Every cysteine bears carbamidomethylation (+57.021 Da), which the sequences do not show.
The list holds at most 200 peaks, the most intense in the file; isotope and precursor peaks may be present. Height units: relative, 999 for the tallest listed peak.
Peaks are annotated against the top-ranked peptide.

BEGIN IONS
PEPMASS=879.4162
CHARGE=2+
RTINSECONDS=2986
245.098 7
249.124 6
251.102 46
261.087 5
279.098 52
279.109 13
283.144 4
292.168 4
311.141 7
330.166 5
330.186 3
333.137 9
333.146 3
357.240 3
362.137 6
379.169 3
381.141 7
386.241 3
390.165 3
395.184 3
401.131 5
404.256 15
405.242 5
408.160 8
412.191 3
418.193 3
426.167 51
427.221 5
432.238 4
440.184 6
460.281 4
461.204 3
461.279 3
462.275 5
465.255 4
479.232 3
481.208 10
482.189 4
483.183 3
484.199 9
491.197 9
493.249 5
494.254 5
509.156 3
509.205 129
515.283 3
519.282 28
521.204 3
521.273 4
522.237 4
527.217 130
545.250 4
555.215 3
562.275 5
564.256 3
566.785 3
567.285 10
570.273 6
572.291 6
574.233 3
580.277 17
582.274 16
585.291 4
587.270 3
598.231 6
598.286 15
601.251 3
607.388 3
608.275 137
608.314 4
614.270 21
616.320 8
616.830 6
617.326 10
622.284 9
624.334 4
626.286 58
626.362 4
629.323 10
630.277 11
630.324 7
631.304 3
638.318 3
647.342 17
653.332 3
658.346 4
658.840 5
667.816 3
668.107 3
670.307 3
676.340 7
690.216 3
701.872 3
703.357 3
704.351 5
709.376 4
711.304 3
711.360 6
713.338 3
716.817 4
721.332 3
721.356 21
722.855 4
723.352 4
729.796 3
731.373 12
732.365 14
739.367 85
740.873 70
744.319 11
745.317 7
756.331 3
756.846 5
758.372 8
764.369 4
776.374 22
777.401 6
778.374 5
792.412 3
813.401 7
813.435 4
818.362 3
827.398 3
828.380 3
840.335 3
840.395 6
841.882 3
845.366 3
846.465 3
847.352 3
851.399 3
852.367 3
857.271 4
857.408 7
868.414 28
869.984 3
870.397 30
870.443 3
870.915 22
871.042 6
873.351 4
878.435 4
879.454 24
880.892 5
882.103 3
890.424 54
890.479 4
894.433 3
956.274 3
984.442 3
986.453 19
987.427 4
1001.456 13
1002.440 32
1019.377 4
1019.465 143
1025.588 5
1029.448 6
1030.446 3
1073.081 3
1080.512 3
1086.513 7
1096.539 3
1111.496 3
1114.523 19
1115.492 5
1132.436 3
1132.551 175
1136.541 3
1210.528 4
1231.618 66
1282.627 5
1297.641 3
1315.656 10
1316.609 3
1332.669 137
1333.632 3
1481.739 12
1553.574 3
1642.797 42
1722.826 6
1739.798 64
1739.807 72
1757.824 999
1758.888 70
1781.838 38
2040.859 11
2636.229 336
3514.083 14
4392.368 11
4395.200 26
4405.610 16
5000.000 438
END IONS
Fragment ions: 404.256 y3 +KEK, 519.282 y4 +D, 647.342 y5 +Q, 776.374 y6 +E, 890.424 y7 +N, 1019.465 y8 +E, 1132.551 y9 +I, 566.785 y9++, 1231.618 y10 +V, 616.320 y10++, 1332.669 y11 +T, 1642.797 y13 +YF, 279.098 b2 +DY, 426.167 b3 +F, 527.217 b4 +T, 626.286 b5 +V, 739.367 b6 +I, 868.414 b7 +E, 1111.496 b9 +NE, 386.241 y3-H2O, 629.323 y5-H2O, 758.372 y6-H2O, 1001.456 y8-H2O, 1002.440 y8-NH3, 1315.656 y11-NH3, 731.373 y12-H2O++, 813.401 y13-NH3++, 261.087 b2-H2O, 408.160 b3-H2O, 509.205 b4-H2O, 608.275 b5-H2O, 721.356 b6-H2O, 251.102 a2, 598.286 a5, 870.915 parent-NH3++, 1757.824 parent, 249.124 internal-FT, 283.144 internal-YF-CO, 311.141 internal-YF, 412.191 internal-YFT, 461.279 internal-FTVI, 630.324 y5-H2O M+1
First choice: DYFTVIENEQDKEK
ID confidence: 99%
Modified residues: none | Molecular formula: C77H116N18O29 | Monoisotopic mass: 1756.8156 Da | Error: +1.3 ppm | Intensity explained: 58% | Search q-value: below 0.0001 | Stretches of unproven order: K12-K14

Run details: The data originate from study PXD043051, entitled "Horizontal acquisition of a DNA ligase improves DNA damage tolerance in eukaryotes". The sample under study is from Adineta vaga. The digest was prepared with trypsin. Spectra were acquired on timsTOF Pro.